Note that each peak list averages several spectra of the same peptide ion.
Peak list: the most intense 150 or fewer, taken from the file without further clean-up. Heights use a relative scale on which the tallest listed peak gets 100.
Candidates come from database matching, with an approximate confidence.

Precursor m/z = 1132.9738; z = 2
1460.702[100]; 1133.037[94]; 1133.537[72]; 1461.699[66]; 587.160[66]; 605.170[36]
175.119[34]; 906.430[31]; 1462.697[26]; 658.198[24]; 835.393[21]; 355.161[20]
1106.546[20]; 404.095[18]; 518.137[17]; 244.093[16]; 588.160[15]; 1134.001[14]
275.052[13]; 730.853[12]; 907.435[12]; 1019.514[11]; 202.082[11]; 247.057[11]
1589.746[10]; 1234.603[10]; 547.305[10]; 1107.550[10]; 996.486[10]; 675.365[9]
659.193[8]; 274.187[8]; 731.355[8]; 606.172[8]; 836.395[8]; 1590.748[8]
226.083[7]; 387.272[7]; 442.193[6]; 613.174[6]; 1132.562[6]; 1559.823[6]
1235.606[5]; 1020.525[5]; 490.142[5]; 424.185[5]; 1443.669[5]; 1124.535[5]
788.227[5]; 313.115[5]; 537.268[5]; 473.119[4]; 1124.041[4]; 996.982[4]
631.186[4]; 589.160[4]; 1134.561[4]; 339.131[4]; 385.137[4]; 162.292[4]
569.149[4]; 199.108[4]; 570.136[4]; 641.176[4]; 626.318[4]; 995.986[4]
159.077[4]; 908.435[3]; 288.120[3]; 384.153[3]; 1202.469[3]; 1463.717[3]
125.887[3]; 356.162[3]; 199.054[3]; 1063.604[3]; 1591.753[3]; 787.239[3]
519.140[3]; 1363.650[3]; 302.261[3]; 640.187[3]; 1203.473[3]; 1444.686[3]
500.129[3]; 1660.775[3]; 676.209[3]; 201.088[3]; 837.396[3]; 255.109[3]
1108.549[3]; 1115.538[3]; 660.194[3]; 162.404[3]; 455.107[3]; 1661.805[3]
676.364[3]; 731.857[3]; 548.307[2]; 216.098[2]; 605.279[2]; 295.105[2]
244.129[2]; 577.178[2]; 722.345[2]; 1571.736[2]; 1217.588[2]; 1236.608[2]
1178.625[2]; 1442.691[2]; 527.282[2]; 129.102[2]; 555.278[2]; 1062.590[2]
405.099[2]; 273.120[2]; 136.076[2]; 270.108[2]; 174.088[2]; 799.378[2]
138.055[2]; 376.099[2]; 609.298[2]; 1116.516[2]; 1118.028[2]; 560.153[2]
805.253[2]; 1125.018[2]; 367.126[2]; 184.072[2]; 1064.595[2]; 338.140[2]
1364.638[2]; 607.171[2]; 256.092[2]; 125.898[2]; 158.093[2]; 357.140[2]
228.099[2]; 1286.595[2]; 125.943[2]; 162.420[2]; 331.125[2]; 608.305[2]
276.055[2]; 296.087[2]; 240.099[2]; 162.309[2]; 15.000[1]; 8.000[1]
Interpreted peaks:
175.119 → y(1)
274.187 → y(2)
387.272 → y(3)
547.305 → y(4)
675.365 → y(5)
835.393 → y(6)
906.430 → y(7)
1019.514 → y(8)
1106.546 → y(9)
1234.603 → y(10)
1363.650 → y(11)
1460.702 → y(12)
730.853 → y(12)^2
1589.746 → y(13)
1660.775 → y(14)
275.052 → b(2)
404.095 → b(3)
518.137 → b(4)
605.170 → b(5)
676.209 → b(6)
805.253 → b(7)
158.093 → y(1)-NH3
1217.588 → y(10)-NH3
609.298 → y(10)-NH3^2
1442.691 → y(12)-H2O
1443.669 → y(12)-NH3
722.345 → y(12)-NH3^2
1571.736 → y(13)-H2O
500.129 → b(4)-H2O
587.160 → b(5)-H2O
658.198 → b(6)-H2O
787.239 → b(7)-H2O
788.227 → b(7)-NH3
247.057 → a(2)
376.099 → a(3)
490.142 → a(4)
577.178 → a(5)
159.077 → int SA
174.088 → int NS-CO
184.072 → int NS-H2O
201.088 → int AE
202.082 → int NS
216.098 → int QS
226.083 → int EN-H2O
244.093 → int EN
255.109 → int NSA-H2O
270.108 → int SAE-H2O
273.120 → int NSA
288.120 → int SAE
313.115 → int ENS-H2O
331.125 → int ENS
355.161 → int PEQ
442.193 → int PEQS
555.278 → int PEQSL
626.318 → int PEQSLA
276.055 → b(2) iso1
356.162 → int PEQ iso1
405.099 → b(3) iso1
519.140 → b(4) iso1
548.307 → y(4) iso1
588.160 → b(5)-H2O iso1
589.160 → b(5)-H2O iso2
606.172 → b(5) iso1
607.171 → b(5) iso2
659.193 → b(6)-H2O iso1
660.194 → b(6)-H2O iso2
676.364 → y(5) iso1
731.355 → y(12)^2 iso1
731.857 → y(12)^2 iso2
836.395 → y(6) iso1
837.396 → y(6) iso2
907.435 → y(7) iso1
908.435 → y(7) iso2
1020.525 → y(8) iso1
1107.550 → y(9) iso1
1108.549 → y(9) iso2
1235.606 → y(10) iso1
1236.608 → y(10) iso2
1364.638 → y(11) iso1
1444.686 → y(12)-NH3 iso1
1461.699 → y(12) iso1
1462.697 → y(12) iso2
1463.717 → y(12) iso3
1590.748 → y(13) iso1
1591.753 → y(13) iso2
1661.805 → y(14) iso1
Hits:
#1 C(pyrocam)MENSAEPEQSLAC(cam)QC(cam)LVR | 0.99
Mods: cyclised carbamidomethylation on C1, carbamidomethylation on C14 and carbamidomethylation on C16 | Monoisotopic mass: 2263.9330 Da | Intensity explained: 70% | Backbone bonds with an ion: 17 of 18 | Order not shown by the fragments: C1-M2

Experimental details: Organism: Escherichia coli. Fragmentation = HCD.